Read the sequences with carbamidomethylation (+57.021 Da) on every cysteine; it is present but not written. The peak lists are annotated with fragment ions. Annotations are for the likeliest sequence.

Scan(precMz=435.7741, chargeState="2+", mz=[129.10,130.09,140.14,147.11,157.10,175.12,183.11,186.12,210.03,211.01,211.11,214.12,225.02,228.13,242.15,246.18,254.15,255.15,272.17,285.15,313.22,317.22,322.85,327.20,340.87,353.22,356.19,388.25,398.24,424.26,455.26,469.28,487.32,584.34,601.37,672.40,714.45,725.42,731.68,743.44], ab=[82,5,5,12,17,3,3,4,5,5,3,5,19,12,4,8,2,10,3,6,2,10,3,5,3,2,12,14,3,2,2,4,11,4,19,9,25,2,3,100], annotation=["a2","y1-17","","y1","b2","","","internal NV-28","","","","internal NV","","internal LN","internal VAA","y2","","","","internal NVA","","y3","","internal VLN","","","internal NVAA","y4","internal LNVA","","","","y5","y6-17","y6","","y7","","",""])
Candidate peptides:
1) GVLNVAAVK [99%]
Monoisotopic mass: 869.5335 Da
Bonds covered: 7 of 8
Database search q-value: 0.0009
Precursor neutral mass: 869.534 Da

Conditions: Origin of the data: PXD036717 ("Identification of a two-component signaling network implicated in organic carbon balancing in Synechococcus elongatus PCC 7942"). The sample material stems from Synechococcus elongatus PCC 7942 = FACHB-805. Recorded for this sample: strain: PCC 7942; material: cells; genotype: sucrose export strain (CscB-SPS); extract: streptavidin-enriched biotinylated proteins; comparison: ManS-APEX2 bait versus parent strain without fusion. Proteolytic enzyme: trypsin. Acquisition was done on Q Exactive. These are deconvoluted peaks, so an ion of higher charge, the precursor included, can appear at its 1+ m/z.